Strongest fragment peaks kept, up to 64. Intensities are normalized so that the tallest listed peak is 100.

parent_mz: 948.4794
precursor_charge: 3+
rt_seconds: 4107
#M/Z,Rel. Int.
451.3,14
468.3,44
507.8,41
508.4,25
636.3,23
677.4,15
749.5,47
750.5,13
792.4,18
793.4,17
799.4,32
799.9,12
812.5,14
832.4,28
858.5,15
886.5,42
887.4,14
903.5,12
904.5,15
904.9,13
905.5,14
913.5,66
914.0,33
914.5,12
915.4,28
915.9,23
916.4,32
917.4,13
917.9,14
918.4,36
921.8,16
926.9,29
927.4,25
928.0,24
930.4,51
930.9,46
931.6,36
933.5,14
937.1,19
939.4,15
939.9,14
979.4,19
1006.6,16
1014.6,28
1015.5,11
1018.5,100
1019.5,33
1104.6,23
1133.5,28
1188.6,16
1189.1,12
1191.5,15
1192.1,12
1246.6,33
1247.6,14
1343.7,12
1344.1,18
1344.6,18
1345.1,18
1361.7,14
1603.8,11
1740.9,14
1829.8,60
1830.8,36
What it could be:
1. YPALHK[TMTpro]PENQDIDWGALEGETR [high]
PTMs: a TMTpro tag on K6 | Elemental formula: C120[13C]7H192N32[15N]2O40 | Intensity explained: 40% | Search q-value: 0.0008 | From protein: Plastin-2 (LCP1, P13796) | Protein positions: 374-395 | Organism: Homo sapiens | Measured neutral mass: 2842.416 Da | Residues the ladder does not order: Y1-K6, P7-E8, N9-Q10, G15-R22
Peak identities: 832.4 (y8), 1018.5 (y9), 1133.5 (y10), 1246.6 (y11), 1361.7 (y12), 1603.8 (y14), 1829.8 (y16), 915.4 (y16^2+), 1014.6 (b6), 507.8 (b6^2+), 799.4 (b11^2+), 913.5 (b13^2+), 1006.6 (b14^2+), 1343.7 (y12-H2O), 1344.6 (y12-NH3), 904.5 (b13-H2O^2+), 1015.5 (b6 isotope), 1019.5 (y9 isotope), 1247.6 (y11 isotope), 1830.8 (y16 isotope)

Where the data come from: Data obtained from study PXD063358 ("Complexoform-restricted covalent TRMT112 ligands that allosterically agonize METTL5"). The sample was taken from Homo sapiens. Experimental condition: strain: Ramos; material: cells; extract: streptavidin enrichment of probe-labelled proteins (protein-directed ABPP); method: TMT multiplex, MS3, Orbitrap; multiplexed conditions: DMSO or competitors FWG-1A, FWG-1B, FWG-2A, FWG-2B (50 µM, 3 h) followed by alkyne probes FWG-3A, FWG-3B, FWG-4A, FWG-4B (10 µM, 1 h); fraction: 06. Protease: trypsin. Spectra were acquired by CID fragmentation. Fragment tolerance: 0.5 m/z.